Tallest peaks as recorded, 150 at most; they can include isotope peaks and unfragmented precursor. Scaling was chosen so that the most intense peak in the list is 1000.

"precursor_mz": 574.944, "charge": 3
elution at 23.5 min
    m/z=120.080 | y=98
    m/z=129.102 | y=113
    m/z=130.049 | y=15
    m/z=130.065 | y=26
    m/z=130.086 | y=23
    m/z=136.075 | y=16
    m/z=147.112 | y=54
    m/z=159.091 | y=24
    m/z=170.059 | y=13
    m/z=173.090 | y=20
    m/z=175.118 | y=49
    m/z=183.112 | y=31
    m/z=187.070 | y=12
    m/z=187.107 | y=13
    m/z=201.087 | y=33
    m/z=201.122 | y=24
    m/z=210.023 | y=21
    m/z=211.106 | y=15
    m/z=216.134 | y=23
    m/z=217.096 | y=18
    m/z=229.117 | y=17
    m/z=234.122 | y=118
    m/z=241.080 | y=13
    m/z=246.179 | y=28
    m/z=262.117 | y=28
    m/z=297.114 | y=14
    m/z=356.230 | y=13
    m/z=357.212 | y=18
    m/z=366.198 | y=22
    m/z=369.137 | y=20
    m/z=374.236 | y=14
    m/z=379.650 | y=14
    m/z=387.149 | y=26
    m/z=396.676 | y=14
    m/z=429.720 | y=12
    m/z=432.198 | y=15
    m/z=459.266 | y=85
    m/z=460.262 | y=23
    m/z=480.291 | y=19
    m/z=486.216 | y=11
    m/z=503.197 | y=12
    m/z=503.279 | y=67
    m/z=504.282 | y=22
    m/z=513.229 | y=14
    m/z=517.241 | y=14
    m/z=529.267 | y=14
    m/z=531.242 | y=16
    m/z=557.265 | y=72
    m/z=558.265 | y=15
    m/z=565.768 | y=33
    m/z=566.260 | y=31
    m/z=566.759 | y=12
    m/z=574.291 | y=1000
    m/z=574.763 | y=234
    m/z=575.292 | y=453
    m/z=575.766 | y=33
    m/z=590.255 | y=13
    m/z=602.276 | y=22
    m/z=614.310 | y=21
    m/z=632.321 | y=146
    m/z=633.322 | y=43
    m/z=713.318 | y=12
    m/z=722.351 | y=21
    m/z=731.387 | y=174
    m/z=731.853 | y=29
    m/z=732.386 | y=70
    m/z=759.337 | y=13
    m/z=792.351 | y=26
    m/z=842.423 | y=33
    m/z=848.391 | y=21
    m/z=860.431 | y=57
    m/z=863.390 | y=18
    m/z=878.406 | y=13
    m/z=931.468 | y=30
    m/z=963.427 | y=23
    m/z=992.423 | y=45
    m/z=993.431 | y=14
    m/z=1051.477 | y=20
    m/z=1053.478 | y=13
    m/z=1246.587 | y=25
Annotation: 147.112 (y1+ +K); 246.179 (y2+ +V); 374.236 (y3+ +Q); 503.279 (y4+ +E); 632.321 (y5+ +E); 731.387 (y6+ +V); 366.198 (y6++); 860.431 (y7+ +E); 931.468 (y8+ +A); 1246.587 (y11+ +GEE); 262.117 (b2+ +NF); 792.351 (b7+); 396.676 (b7++); 863.390 (b8+ +A); 432.198 (b8++); 992.423 (b9+ +E); 129.102 (y1-H2O+); 130.086 (y1-NH3+); 356.230 (y3-H2O+); 357.212 (y3-NH3+); 614.310 (y5-H2O+); 842.423 (y7-H2O+); 722.351 (y13-H2O++); 517.241 (b5-NH3+); 234.122 (a2+); 173.090 (int. EA-CO); 187.070 (int. GE); 201.087 (int. EA); 201.122 (int. EV-CO); 211.106 (int. EV-H2O); 216.134 (int. SK); 229.117 (int. EV); 369.137 (int. EEQ-H2O); 387.149 (int. EEQ); 486.216 (int. VEEQ); 120.080 (imm. F); 504.282 (y4+ M+1); 633.322 (y5+ M+1); 732.386 (y6+ M+1); 993.431 (b9+ M+1)
Best match: NFSKGEEAEVEEQVK
Confidence: 99%
Lower-ranked matches: none
Monoisotopic mass: 1721.8108 Da | Explained intensity: 39% | Backbone bonds with an ion: 10 of 14 | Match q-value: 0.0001 | Protein's organism: Caenorhabditis elegans | Precursor neutral mass: 1721.810 Da

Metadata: Taxon: Caenorhabditis elegans. Proteins were cut into peptides with trypsin. The instrument in this experiment was Orbitrap Exploris 480; ions were fragmented by HCD.